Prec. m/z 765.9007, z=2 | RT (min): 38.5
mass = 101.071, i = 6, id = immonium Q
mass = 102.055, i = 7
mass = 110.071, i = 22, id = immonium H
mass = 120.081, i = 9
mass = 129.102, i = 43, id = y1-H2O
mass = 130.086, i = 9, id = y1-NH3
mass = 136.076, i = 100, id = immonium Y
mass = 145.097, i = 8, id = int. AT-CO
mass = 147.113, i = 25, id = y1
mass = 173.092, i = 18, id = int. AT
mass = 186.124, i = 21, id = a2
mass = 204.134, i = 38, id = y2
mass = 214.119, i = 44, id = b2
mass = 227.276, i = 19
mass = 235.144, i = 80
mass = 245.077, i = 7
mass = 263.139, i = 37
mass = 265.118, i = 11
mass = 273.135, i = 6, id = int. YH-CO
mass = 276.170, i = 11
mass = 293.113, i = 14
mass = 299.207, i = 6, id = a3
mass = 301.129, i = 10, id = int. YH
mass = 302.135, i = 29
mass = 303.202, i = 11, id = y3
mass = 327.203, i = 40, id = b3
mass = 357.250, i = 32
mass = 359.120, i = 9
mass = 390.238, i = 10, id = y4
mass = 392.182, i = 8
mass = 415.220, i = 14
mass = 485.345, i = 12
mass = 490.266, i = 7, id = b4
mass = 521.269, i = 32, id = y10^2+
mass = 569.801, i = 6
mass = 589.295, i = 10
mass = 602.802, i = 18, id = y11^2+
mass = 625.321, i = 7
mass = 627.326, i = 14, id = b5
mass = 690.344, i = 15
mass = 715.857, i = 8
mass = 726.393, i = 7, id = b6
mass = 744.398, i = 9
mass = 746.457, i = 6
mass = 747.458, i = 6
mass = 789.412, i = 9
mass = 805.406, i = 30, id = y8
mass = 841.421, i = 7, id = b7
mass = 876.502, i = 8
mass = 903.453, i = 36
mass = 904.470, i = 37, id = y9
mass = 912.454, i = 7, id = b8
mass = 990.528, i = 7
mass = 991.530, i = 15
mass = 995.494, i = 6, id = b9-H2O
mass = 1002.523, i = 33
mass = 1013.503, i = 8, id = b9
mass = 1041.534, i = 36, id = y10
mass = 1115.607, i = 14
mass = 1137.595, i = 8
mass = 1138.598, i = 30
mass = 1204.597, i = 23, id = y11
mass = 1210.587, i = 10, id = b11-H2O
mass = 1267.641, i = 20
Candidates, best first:
* (+43.01)-GIIYHVDATQSVGK - 85%
PTMs: carbamylation on the N-terminus
Precursor error: +2.0 ppm
Share of listed intensity explained: 55%
Cleavages seen: 12 of 13
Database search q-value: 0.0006
Observed mass: 1529.787 Da
Order taken from the database: G1-I2

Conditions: Protease used: trypsin. The data were collected using HCD fragmentation.